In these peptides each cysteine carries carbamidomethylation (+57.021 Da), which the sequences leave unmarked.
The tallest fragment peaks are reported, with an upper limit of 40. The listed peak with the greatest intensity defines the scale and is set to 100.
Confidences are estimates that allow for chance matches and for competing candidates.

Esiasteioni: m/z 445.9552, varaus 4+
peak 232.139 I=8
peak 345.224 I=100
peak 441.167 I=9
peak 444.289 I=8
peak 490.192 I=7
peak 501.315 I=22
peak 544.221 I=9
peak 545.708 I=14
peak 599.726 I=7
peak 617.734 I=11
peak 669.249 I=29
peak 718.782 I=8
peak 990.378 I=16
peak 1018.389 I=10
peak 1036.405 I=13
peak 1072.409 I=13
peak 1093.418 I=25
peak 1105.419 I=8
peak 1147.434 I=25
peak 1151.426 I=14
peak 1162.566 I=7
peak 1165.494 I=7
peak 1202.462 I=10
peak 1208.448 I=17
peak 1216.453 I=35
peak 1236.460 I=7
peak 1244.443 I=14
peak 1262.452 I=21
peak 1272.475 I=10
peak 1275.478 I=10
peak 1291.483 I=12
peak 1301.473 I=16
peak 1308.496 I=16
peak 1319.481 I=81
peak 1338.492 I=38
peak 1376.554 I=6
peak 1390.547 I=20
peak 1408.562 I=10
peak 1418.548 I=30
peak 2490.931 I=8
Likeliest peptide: EQEDCWENFVVLGR, about even
Fragment matches:
232.139: y2
345.224: y3
444.289: y4
1319.481: b10-H2O
1418.548: b11-H2O

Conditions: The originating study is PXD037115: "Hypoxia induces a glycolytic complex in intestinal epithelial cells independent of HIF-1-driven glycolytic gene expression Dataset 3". Taxonomy: Homo sapiens. The sample: strain: Caco-2; material: cells. The digestion used trypsin. Instrument | Q Exactive. Where isotope peaks gave a fragment's charge, it was converted to its singly charged m/z.